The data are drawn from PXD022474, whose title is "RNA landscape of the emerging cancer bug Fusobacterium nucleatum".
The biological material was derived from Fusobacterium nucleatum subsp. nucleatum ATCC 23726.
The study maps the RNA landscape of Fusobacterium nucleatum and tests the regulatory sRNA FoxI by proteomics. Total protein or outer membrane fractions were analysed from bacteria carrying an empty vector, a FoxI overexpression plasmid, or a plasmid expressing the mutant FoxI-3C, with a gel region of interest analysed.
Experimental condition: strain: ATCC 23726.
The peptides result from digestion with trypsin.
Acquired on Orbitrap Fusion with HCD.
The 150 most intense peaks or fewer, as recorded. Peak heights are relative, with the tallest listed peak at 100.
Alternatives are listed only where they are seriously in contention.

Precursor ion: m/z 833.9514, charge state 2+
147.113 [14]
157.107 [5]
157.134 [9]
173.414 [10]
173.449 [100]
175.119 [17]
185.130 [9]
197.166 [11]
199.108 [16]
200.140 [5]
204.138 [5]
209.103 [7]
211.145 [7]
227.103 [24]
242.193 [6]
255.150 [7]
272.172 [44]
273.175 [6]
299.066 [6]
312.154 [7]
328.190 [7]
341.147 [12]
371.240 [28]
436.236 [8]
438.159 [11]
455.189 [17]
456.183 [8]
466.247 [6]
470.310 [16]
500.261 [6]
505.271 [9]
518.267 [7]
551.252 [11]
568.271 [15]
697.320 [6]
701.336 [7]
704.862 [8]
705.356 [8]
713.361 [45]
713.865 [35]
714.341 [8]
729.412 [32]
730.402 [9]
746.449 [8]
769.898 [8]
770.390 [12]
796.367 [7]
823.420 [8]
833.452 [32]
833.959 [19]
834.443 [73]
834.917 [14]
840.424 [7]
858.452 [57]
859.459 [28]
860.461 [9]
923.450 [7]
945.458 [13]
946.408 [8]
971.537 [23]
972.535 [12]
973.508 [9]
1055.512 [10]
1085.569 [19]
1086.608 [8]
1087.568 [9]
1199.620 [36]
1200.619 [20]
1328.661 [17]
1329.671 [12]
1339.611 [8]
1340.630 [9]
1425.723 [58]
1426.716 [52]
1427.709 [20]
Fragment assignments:
ion	m/z
y1	175.119
y2	272.172
y3	371.240
y4	470.310
y6	729.412
y7	858.452
y8	971.537
y9	1085.569
y10	1199.620
y11	1328.661
y12	1425.723
y12^2	713.361
y13^2	769.898
y1-18	157.107
int PE-28	199.108
int LP	211.145
int PE	227.103
int PEN	341.147
int PENN	455.189
int PENNI	568.271
int PENNIE	697.320
y2 iso1	273.175
y12^2 iso1	713.865
y7 iso1	859.459
y7 iso2	860.461
y8 iso1	972.535
y10 iso1	1200.619
y11 iso1	1329.671
y12 iso1	1426.716
y12 iso2	1427.709
Match: KLPENNIEC[Carbamidomethyl]VVVPR
Confidence in the match: confident
Molecular formula: C72H123N21O22S | Calculated mass: 1665.8872 Da | Precursor mass error: +0.6 ppm | Explained intensity: 55% | Backbone bonds with an ion: 12 of 13 | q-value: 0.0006 | Organism: Fusobacterium nucleatum | Measured neutral mass: 1665.888 Da | Order not shown by the fragments: C9-V10